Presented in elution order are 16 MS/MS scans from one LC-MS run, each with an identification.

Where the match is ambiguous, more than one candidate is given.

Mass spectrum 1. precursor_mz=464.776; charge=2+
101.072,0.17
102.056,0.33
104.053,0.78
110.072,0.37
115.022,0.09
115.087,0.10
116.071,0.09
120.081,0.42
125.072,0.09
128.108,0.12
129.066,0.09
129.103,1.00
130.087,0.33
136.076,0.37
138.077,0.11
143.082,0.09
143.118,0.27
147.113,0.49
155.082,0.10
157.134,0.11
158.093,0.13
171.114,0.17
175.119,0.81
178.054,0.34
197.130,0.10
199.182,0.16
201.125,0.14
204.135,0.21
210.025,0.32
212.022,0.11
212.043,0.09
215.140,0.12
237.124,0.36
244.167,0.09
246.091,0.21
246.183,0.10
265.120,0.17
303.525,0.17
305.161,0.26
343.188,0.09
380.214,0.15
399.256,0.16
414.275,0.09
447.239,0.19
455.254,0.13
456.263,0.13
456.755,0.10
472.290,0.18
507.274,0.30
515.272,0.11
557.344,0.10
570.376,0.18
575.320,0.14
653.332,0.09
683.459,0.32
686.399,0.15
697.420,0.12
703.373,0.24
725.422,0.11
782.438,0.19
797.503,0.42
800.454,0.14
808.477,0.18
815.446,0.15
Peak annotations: y1 (147.113); y2 (204.135); y4 (414.275); y5 (570.376); y6 (683.459); y7 (797.503); y7^2+ (399.256); b2 (246.091); b4 (515.272); b6 (725.422); b7 (782.438); y1-18 (129.103); y1-17 (130.087); a6 (697.420); p-17^2+ (456.263); imm(M) (104.053)
Best candidate: MNLRPLGK
ID confidence: almost certain, 99%
Competing matches: none found
Chemical formula: C40H73N13O10S
From protein: Aldo/keto reductase (KB449_23065, A0ABT6TM01)

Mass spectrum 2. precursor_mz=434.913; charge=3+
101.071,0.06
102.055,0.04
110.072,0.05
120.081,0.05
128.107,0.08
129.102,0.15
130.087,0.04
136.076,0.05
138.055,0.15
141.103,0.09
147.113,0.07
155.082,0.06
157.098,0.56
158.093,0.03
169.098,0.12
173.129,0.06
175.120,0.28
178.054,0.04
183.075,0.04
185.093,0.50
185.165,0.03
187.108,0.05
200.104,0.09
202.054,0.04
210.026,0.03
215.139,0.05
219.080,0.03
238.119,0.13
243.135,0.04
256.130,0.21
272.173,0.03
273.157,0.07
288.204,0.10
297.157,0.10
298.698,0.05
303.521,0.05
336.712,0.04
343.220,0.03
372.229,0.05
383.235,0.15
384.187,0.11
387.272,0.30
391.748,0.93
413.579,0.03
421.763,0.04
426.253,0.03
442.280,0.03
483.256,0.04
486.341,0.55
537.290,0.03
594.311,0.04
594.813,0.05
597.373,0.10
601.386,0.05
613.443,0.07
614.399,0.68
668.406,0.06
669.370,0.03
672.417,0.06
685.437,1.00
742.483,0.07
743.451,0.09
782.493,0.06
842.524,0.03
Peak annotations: y1 (175.120); y5 (601.386); y6 (672.417); y6^2+ (336.712); y7 (743.451); y7^2+ (372.229); y8 (842.524); y8^2+ (421.763); b2 (219.080); y1-17 (158.093); b2-64 (155.082); p-64^3+ (413.579); imm(E) (102.055)
Best candidate: AM[Oxidation]ELVAAANLKR
ID confidence: highly likely, 90%
Competing matches: none found
Chemical formula: C55H99N17O17S
From protein: ATP synthase gamma chain (atpG, A0ABT6TTS4)

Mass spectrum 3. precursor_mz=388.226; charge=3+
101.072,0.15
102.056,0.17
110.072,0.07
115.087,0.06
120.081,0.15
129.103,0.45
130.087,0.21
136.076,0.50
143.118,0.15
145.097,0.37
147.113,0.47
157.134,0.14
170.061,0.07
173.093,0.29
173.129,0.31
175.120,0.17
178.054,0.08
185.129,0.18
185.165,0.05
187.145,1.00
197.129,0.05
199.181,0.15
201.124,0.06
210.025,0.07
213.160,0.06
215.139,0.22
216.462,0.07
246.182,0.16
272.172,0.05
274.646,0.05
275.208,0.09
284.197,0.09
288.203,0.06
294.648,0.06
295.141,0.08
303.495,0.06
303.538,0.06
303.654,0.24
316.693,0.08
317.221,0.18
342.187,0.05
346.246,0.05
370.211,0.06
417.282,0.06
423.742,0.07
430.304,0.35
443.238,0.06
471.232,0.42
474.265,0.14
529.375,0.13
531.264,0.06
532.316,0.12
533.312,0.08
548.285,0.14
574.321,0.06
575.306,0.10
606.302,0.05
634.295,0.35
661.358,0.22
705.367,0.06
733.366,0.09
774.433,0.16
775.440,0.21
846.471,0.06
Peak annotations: y1 (147.113); y2 (246.182); y3 (317.221); y4 (430.304); y5 (529.375); b3 (342.187); b4 (471.232); b5 (634.295); b6 (733.366); y1-18 (129.103); y1-17 (130.087); a4 (443.238); a5 (606.302); a6 (705.367); internal-VLA (284.197); imm(E) (102.056); imm(Y) (136.076)
Best candidate: ARNEYVLAVK
ID confidence: almost certain, 99%
Competing matches: none found
Chemical formula: C52H87N15O15
From protein: Aspartate--tRNA ligase (aspS, A0ABT6TDL2)

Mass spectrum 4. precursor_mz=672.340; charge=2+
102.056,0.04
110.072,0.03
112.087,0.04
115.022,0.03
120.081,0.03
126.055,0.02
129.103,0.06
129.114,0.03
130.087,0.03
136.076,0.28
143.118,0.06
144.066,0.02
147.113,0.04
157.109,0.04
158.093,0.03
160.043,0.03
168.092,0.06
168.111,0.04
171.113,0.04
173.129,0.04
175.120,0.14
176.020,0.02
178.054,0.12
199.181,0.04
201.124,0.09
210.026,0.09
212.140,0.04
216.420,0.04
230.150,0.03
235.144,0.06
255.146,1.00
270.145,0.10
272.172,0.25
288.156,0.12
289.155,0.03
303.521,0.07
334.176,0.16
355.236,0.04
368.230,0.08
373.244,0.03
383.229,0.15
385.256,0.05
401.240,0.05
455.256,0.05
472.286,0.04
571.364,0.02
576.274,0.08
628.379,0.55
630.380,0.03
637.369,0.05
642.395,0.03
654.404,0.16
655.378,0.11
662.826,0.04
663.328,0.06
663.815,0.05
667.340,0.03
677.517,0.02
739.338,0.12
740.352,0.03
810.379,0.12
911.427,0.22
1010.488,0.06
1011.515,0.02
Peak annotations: y1 (175.120); y6 (576.274); y7 (739.338); y8 (810.379); y9 (911.427); y10 (1010.488); b2 (171.113); b3 (334.176); y1-18 (157.109); y1-17 (158.093); a2 (143.118); p-18^2+ (663.328); p-17^2+ (663.815); imm(E) (102.056); imm(R-17) (112.087); imm(R) (129.114); imm(Y) (136.076)
Best candidate: GIYVTAYSAGGER
ID confidence: almost certain, 99%
Competing matches: none found
Chemical formula: C59H90N16O20
From protein: DUF4015 domain-containing protein (DFP98_102144, A0A3D9KNX2)

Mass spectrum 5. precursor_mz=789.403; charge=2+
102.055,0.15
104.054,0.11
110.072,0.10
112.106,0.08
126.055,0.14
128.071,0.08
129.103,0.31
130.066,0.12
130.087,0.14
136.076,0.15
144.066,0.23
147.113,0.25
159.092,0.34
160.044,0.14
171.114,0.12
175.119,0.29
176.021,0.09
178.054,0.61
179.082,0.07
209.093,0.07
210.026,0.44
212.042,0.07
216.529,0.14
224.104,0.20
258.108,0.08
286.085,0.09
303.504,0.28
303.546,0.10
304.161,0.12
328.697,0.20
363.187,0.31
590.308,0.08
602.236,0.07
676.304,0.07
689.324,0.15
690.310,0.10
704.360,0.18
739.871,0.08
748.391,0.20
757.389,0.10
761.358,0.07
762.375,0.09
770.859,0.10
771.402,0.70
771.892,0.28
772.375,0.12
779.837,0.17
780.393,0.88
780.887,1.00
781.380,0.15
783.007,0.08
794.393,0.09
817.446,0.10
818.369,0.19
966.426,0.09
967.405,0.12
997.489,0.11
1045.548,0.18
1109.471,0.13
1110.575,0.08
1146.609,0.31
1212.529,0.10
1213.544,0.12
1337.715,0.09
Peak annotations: y1 (147.113); y3 (363.187); y5 (590.308); y6 (704.360); y7 (817.446); y9 (1045.548); y10 (1146.609); b6 (761.358); y1-18 (129.103); y1-17 (130.087); b2-18 (286.085); p-18^2+ (780.393); p-17^2+ (780.887); imm(E) (102.055); imm(M) (104.054)
Best candidate: [Acetyl]-M[Oxidation]NKTDLINNISEK
ID confidence: almost certain, 98%
Competing matches: none found
Chemical formula: C65H112N18O25S
From protein: HU family DNA-binding protein (KB449_30905, A0ABT6TRA5)

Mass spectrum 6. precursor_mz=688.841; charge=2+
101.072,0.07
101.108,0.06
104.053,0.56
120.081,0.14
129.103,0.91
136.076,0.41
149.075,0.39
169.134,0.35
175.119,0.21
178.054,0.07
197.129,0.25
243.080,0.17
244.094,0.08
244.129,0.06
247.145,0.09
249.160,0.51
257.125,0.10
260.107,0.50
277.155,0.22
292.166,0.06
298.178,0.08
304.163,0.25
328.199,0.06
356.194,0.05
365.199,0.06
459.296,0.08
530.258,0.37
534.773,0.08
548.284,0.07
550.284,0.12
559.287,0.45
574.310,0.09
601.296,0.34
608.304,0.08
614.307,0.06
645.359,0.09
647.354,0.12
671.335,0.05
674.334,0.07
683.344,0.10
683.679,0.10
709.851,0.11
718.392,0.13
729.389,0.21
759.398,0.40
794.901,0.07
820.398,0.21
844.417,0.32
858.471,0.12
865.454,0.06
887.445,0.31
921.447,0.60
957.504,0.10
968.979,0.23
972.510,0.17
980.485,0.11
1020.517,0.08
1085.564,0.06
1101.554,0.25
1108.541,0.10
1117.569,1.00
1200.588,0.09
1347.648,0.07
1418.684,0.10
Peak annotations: y1 (175.119); y2 (304.163); y7 (820.398); y8 (921.447); y9 (1020.517); y10 (1117.569); y10^2+ (559.287); b2 (260.107); y10-18^2+ (550.284); b2-17 (243.080); internal-PVT (298.178); imm(Q) (101.072); imm(M) (104.053)
Best candidate: MQPVTGTMNIER
ID confidence: almost certain, 99%
Competing matches: none found
Chemical formula: C56H97N17O19S2
Probable second peptide in the scan: KYGGAAVAFDQIDKAPEER (3+, m/z 689.02): b2 (292.166); y4 (530.258); b6 (548.284); y5 (601.296); b7 (647.354); b8 (718.392); y6 (729.389); y7 (844.417); b9 (865.454); y8 (957.504); b10 (980.485); y9 (1085.564); b11 (1108.541); y10 (1200.588); y11 (1347.648)

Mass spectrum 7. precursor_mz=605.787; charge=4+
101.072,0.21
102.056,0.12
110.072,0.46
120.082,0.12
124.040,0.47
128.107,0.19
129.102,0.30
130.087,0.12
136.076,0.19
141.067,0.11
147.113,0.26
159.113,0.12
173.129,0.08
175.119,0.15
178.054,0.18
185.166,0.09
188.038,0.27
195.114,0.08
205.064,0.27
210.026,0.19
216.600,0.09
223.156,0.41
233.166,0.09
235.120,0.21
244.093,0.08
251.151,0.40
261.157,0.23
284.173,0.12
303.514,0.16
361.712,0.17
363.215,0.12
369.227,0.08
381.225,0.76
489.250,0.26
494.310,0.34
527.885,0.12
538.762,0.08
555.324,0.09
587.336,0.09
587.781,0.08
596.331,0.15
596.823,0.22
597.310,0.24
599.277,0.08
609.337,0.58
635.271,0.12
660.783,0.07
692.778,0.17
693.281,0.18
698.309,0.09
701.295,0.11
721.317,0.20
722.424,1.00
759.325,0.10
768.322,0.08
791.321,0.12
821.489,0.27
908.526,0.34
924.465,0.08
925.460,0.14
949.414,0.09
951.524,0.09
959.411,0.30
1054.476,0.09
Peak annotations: y1 (147.113); y2 (284.173); y3 (381.225); y4 (494.310); y5 (609.337); y6 (722.424); y6^2+ (361.712); y7 (821.489); y8 (908.526); y8^3+ (303.514); b2 (205.064); b11^2+ (635.271); b12^2+ (692.778); y1-18 (129.102); y1-17 (130.087); y3-18 (363.215); y16-17^2+ (925.460); b2-64 (141.067); b14-18^2+ (791.321); internal-PH (235.120); internal-DQ (244.093); imm(Q) (101.072); imm(H) (110.072); imm(Y) (136.076); b12^2+ 13C (693.281)
Best candidate: GM[Oxidation]M[Oxidation]TTIHSYTNDQSVLDLPHK
ID confidence: almost certain, 99%
Competing matches: none found
Chemical formula: C102H162N28O36S2
From protein: Glyceraldehyde-3-phosphate dehydrogenase (gap, A0ABT6TRD7)
Probable second peptide in the scan: HIC[Carbamidomethyl]FYPMNK (2+, m/z 605.28): b2 (251.151); y2 (261.157); y4 (489.250); b5 (721.317); b7 (949.414); y7 (959.411)

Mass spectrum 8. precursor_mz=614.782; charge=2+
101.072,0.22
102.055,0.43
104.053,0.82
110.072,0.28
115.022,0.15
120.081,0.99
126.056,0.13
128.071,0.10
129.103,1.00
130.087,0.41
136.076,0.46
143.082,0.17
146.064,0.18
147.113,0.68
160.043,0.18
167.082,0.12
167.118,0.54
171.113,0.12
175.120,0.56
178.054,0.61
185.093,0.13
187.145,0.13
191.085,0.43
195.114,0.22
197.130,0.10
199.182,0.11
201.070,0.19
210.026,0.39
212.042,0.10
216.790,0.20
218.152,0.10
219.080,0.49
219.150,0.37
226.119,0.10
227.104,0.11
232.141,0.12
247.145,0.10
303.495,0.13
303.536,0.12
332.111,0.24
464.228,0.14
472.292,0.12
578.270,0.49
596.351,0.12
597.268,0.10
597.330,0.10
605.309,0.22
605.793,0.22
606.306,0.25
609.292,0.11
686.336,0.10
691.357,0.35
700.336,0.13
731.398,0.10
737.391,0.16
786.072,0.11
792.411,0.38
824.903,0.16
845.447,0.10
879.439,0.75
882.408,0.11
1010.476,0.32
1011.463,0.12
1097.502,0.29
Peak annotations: y1 (175.120); y2 (232.141); y4 (464.228); y5 (578.270); y6 (691.357); y7 (792.411); y8 (879.439); y9 (1010.476); y10 (1097.502); b2 (219.080); b2-18 (201.070); b3-18 (332.111); a2 (191.085); imm(M) (104.053)
Best candidate: MSMSTINTMGR
ID confidence: almost certain, 99%
Competing matches: none found
Chemical formula: C47H85N15O17S3
From protein: DNA gyrase subunit A (gyrA, A0ABT6TTE2)

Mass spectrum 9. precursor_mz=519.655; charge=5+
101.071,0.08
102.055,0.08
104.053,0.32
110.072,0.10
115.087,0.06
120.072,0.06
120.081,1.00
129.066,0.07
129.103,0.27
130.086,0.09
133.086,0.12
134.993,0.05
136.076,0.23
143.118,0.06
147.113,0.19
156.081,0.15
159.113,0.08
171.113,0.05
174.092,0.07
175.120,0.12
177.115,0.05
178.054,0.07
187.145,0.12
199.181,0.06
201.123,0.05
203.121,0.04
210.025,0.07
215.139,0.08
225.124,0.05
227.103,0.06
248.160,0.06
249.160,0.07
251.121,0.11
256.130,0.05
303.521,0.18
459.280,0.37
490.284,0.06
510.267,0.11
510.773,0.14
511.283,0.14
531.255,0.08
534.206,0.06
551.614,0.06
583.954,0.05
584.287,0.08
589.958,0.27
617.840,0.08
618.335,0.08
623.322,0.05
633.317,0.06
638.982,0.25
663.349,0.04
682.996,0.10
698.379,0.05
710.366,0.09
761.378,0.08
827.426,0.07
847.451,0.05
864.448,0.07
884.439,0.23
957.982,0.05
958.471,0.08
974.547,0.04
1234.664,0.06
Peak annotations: y1 (147.113); y2 (248.160); y8 (974.547); y10 (1234.664); y10^2+ (617.840); y14^3+ (551.614); y15^2+ (884.439); y15^3+ (589.958); y16^2+ (957.982); y16^3+ (638.982); b2 (129.066); y1-18 (129.103); y1-17 (130.086); b6-18 (531.255); a2 (101.071); internal-LT-28 (187.145); internal-LT (215.139); imm(E) (102.055); imm(M) (104.053); imm(H) (110.072); imm(F) (120.081); imm(Y) (136.076)
Best candidate: AGFSSVMFDGSHHPYEENIKLTK
ID confidence: highly likely, 90%
Competing matches: none found
Chemical formula: C116H172N30O36S
From protein: Class II fructose-1,6-bisphosphate aldolase (fba, A0ABT6TRJ3)

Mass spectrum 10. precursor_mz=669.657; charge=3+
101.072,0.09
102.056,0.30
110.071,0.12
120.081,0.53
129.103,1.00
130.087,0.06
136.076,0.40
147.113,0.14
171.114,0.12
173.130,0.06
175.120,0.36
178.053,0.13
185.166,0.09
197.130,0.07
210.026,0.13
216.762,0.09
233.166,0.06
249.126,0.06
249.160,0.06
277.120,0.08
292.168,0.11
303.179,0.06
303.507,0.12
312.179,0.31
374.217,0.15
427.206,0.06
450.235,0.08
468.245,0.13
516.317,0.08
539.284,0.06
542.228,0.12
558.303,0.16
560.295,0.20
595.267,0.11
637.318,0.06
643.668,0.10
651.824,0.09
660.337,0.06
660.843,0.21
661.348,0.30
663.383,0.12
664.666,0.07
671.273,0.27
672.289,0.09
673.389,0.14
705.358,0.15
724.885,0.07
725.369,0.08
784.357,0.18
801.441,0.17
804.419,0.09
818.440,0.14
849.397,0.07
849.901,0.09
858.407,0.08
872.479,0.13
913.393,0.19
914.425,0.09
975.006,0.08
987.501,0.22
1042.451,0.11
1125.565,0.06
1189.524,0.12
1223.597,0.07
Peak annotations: y1 (175.120); y2 (312.179); y3 (427.206); y4 (542.228); y5 (671.273); y6 (784.357); y7 (913.393); y8 (1042.451); y9 (1189.524); y9^2+ (595.267); y14^2+ (858.407); b2 (292.168); b6 (705.358); b7 (818.440); b10 (1223.597); y14-18^2+ (849.397); b11-17^2+ (660.337); imm(Q) (101.072); imm(E) (102.056); imm(H) (110.071); imm(F) (120.081); imm(Y) (136.076); y14-18^2+ 13C (849.901)
Best candidate: YKQDGIIFEEIEDDHR
ID confidence: almost certain, 99%
Competing matches: none found
Chemical formula: C88H131N23O31
From protein: DNA-binding Lrp family transcriptional regulator (DFP98_11884, A0A3D9IXL5)

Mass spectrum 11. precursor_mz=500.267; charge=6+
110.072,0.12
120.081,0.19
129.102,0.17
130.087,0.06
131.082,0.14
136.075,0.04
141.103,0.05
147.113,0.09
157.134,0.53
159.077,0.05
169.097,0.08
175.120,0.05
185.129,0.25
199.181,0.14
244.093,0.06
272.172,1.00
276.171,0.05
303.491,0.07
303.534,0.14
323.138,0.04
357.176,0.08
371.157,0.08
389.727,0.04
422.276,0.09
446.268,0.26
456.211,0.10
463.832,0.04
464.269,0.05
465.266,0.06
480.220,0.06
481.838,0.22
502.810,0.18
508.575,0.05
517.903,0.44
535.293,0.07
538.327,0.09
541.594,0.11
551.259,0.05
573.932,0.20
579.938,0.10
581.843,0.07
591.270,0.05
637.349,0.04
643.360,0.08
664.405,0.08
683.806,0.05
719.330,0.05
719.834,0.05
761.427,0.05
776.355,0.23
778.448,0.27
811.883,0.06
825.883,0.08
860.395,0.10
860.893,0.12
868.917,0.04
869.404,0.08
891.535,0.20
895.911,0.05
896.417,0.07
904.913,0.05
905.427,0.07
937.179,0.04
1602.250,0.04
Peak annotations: y1 (147.113); y3 (422.276); y5 (664.405); y6 (778.448); y6^2+ (389.727); y7 (891.535); y7^2+ (446.268); y8^2+ (502.810); y9^2+ (538.327); y10^2+ (581.843); b2 (185.129); y1-18 (129.102); y1-17 (130.087); y6-17 (761.427); a2 (157.134); internal-INE (357.176); internal-PASD (371.157); internal-DLHN (480.220); imm(H) (110.072); imm(F) (120.081)
Best candidate: LAPASDHHIEDLHNAGGVSAIINELFKK
ID confidence: highly likely, 90%
Competing matches: none found
Chemical formula: C133H210N38O41

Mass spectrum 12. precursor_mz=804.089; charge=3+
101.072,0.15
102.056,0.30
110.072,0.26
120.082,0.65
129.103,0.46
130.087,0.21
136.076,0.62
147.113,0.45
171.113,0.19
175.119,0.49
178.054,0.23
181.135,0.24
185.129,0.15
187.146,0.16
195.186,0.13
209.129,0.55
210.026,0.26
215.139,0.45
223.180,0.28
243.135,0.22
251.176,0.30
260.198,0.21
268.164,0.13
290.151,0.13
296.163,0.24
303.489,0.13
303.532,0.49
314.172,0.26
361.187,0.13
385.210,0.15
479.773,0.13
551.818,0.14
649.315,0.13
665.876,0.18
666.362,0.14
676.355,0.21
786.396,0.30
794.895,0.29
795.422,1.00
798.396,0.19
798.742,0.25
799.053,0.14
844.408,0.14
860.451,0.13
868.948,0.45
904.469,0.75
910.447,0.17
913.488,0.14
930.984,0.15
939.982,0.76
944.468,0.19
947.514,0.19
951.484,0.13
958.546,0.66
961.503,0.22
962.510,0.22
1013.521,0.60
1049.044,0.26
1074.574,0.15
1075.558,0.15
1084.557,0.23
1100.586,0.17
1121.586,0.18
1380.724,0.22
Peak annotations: y1 (175.119); y2 (290.151); y9^2+ (551.818); y11^2+ (665.876); y14^2+ (795.422); y15^2+ (868.948); y16^2+ (904.469); y17^2+ (939.982); y18^2+ (1013.521); y19^2+ (1049.044); y20^2+ (1084.557); b2 (243.135); b3 (314.172); b4 (385.210); y14-18^2+ (786.396); y15-17^2+ (860.451); y17-18^2+ (930.984); y20-18^2+ (1075.558); b3-18 (296.163); a1 (102.056); a2 (215.139); p-17^3+ (798.396); internal-LA (185.129); internal-AAFA (361.187); imm(Q) (101.072); imm(F) (120.082)
Best candidate: ELAAFAAFGSDLDKVTQSRLDR
ID confidence: almost certain, 99%
Competing matches: none found
Chemical formula: C105H168N30O35
From protein: ATP synthase subunit alpha (atpA, A0ABT6TVB1)

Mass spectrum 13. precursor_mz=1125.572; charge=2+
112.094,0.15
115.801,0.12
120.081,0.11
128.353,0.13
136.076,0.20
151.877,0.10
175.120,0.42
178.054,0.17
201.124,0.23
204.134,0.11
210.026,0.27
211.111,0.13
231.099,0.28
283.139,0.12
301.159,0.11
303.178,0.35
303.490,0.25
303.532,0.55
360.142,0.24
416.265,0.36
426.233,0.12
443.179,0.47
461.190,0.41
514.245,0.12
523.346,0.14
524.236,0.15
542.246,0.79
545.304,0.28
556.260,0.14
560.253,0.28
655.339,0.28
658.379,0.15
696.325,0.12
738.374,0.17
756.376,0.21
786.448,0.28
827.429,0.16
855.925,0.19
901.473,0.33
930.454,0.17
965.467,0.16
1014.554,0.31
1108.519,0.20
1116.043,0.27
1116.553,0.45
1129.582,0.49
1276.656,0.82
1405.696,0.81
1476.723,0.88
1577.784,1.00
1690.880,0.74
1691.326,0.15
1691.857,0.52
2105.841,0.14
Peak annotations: y1 (175.120); y2 (303.178); y3 (416.265); y4 (545.304); y5 (658.379); y6 (786.448); y7 (901.473); y8 (1014.554); y9 (1129.582); y10 (1276.656); y11 (1405.696); y12 (1476.723); y13 (1577.784); y14 (1690.880); b2 (231.099); b3 (360.142); b4 (461.190); b5 (560.253); b4-18 (443.179); b5-18 (542.246); b6-18 (655.339); b7-18 (756.376); b8-18 (827.429); p-18^2+ (1116.553); internal-TV (201.124); imm(F) (120.081)
Best candidate: TEETVLTAEFDLDQLEIQR
ID confidence: almost certain, 99%
Competing matches: none found
Chemical formula: C97H156N24O37
From protein: N-carbamoylputrescine amidase (aguB, A0ABT6TQ05)

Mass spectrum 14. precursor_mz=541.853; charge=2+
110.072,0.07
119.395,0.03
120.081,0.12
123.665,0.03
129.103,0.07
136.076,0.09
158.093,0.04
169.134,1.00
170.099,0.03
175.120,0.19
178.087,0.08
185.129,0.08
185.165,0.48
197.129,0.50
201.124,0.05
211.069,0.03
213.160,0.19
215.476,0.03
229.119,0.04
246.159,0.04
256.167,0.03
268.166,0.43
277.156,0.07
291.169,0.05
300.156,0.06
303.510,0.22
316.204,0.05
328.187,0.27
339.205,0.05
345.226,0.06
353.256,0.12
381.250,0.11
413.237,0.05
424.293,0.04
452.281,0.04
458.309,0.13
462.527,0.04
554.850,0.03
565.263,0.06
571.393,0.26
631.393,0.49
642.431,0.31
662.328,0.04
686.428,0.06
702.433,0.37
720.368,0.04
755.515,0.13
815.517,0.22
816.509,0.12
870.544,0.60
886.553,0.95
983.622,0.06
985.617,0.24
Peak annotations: y1 (175.120); y2 (246.159); y3 (345.226); y4 (458.309); y5 (571.393); y6 (642.431); y7 (755.515); y8 (870.544); y9 (983.622); b2 (213.160); b3 (328.187); y1-17 (158.093); a2 (185.165); internal-DLA (300.156); internal-LDLA (413.237)
Best candidate: VLDLAILVAR
ID confidence: almost certain, 99%
Competing matches: none found
Chemical formula: C50H91N13O13
From protein: DUF6530 family protein (KB449_17880, A0ABT6TJ28)

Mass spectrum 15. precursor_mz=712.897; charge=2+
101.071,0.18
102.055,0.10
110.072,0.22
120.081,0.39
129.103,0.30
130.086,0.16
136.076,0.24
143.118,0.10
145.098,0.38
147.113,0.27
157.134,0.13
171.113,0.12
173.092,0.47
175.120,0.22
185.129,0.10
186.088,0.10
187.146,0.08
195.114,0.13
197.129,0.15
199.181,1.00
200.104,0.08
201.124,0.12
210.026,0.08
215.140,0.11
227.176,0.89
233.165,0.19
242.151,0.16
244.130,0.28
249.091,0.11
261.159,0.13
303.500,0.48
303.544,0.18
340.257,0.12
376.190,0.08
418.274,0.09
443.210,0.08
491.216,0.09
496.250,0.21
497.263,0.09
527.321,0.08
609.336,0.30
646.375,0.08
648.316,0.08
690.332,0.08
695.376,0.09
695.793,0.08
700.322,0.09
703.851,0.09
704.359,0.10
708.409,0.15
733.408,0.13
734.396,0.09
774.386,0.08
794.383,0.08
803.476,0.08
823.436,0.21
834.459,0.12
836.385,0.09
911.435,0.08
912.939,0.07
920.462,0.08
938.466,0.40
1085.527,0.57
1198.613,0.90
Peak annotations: y1 (175.120); y4 (496.250); y5 (609.336); y6 (708.409); y7 (823.436); y8 (938.466); y9 (1085.527); y10 (1198.613); b2 (227.176); b3 (340.257); y8-18 (920.462); a2 (199.181); internal-LF-28 (233.165); internal-LF (261.159); internal-LFD (376.190); internal-LFDD (491.216); imm(F) (120.081); imm(Y) (136.076)
Best candidate: IILFDDVLYTGR
ID confidence: almost certain, 99%
Competing matches: none found
Chemical formula: C67H105N15O19
From protein: Bifunctional protein PyrR (pyrR, A0ABT6TI70)

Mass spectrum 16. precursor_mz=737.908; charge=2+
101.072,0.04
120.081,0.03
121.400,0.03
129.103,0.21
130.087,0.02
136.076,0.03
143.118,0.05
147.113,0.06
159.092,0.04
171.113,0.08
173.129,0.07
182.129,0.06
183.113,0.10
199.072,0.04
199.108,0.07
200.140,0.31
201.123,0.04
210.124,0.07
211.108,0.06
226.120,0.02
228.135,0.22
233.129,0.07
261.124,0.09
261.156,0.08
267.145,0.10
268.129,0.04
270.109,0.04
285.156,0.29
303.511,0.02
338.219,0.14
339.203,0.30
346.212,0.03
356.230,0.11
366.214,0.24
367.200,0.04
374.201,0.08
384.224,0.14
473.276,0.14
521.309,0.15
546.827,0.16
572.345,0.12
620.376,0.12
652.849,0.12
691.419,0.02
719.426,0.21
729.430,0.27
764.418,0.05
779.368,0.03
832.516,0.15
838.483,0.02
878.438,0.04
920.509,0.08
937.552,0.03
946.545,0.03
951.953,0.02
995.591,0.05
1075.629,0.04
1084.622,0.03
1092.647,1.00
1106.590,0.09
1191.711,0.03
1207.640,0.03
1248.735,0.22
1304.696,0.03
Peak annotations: y1 (147.113); y6 (764.418); y8 (920.509); y9 (1106.590); y10 (1207.640); y11 (1304.696); y11^2+ (652.849); b2 (171.113); y1-18 (129.103); y1-17 (130.087); y6-17^2+ (374.201); a2 (143.118); imm(F) (120.081); imm(W) (159.092)
Best candidate: AVPTWGVFLDLEK
ID confidence: highly likely, 90%
Competing matches: none found
Chemical formula: C71H107N15O19

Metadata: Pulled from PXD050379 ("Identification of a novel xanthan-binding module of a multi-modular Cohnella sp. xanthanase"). The origin of the sample is Cohnella sp. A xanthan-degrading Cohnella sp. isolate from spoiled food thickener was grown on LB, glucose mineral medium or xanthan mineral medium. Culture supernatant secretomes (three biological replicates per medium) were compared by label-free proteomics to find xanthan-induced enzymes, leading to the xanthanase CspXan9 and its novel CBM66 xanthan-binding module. Recorded for this sample: strain: 56 VKM B-36720; genome: JAZDQE000000000; material: culture supernatant (secretome); extract: in-gel tryptic digest. Proteins were proteolysed with trypsin. Which instrument and fragmentation? Q Exactive HF and HCD.